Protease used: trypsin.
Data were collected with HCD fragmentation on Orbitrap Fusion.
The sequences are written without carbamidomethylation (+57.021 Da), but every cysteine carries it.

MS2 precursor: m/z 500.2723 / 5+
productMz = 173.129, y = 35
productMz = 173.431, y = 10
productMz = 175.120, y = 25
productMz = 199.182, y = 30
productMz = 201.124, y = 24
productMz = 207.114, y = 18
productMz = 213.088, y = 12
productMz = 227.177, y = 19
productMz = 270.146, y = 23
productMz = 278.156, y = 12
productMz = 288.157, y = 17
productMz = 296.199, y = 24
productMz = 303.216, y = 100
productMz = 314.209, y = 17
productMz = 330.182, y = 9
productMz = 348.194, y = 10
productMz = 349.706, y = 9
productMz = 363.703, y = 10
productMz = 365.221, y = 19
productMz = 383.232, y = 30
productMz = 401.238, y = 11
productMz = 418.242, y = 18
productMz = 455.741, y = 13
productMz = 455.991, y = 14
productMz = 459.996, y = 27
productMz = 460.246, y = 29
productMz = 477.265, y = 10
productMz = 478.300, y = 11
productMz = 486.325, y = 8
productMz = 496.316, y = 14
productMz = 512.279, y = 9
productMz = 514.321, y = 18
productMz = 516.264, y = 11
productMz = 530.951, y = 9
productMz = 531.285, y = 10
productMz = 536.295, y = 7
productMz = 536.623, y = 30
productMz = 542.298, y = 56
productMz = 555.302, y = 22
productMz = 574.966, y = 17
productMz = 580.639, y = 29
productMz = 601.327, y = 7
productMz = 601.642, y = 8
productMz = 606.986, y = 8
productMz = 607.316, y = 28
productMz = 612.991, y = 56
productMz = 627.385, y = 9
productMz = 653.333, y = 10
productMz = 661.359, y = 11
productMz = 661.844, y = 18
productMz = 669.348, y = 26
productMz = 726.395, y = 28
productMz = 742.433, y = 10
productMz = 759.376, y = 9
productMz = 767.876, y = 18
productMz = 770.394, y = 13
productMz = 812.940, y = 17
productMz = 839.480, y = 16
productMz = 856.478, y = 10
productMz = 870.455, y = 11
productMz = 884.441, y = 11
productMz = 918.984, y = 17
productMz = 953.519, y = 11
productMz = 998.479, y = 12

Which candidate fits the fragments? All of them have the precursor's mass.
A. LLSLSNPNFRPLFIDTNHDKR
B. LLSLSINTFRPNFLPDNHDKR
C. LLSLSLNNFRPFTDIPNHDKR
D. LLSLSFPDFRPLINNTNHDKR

Candidate D: LLSLSFPDFRPLINNTNHDKR.

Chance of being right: 0.99
Matched peaks:
175.120 → y1
303.216 → y2
418.242 → y3
555.302 → y4
278.156 → y4^2
669.348 → y5
770.394 → y6
884.441 → y7
998.479 → y8
661.359 → y11^2
812.940 → y13^2
542.298 → y13^3
870.455 → y14^2
580.639 → y14^3
918.984 → y15^2
612.991 → y15^3
227.177 → b2
314.209 → b3
514.321 → b5
296.199 → b3-H2O
496.316 → b5-H2O
199.182 → a2
173.129 → internal-LS-CO
201.124 → internal-LS
213.088 → internal-PD
270.146 → internal-SLS-H2O
288.157 → internal-SLS
330.182 → internal-LSF-H2O
348.194 → internal-LSF
726.395 → internal-PDFRPL